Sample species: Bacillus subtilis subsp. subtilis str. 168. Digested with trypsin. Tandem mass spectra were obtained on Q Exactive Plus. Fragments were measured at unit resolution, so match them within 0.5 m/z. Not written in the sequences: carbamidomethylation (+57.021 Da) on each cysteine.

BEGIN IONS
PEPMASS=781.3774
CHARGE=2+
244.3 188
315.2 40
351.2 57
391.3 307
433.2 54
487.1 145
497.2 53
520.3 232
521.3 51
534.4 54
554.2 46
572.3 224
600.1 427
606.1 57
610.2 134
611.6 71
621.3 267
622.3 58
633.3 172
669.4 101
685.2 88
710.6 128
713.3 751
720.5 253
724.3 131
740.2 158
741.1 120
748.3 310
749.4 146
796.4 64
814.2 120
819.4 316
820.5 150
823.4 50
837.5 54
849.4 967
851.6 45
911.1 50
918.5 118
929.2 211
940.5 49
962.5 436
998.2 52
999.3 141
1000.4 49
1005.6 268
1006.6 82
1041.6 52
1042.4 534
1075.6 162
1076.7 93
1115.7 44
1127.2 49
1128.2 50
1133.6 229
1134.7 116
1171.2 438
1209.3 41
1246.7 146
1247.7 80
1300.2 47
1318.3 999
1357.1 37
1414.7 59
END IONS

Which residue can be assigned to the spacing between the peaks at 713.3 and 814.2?
The spacing comes out at 100.9. That corresponds to threonine (T), residue mass 101.0.

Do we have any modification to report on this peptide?
Yes, namely cyclisation to pyroglutamate on the N-terminus, oxidation on M4 and oxidation on M11.

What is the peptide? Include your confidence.
(pyro)-QIDM(ox)IITDIEM(ox)PK
Confidence: very high
Other contenders: none found

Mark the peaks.
244.3 is y2; 391.3 is y3; 520.3 is y4; 633.3 is y5; 748.3 is y6; 849.4 is y7; 962.5 is y8; 1075.6 is y9; 669.4 is y11++; 487.1 is b4; 600.1 is b5; 713.3 is b6; 814.2 is b7; 929.2 is b8; 1042.4 is b9; 1318.3 is b11; 796.4 is b7-H2O; 572.3 is a5; 685.2 is a6; 521.3 is y4 M+1; 749.4 is y6 M+1; 1076.7 is y9 M+1

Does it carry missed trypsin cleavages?
None were missed.

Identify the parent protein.
Chemotaxis protein CheV (cheV, P37599), residues 228 to 240.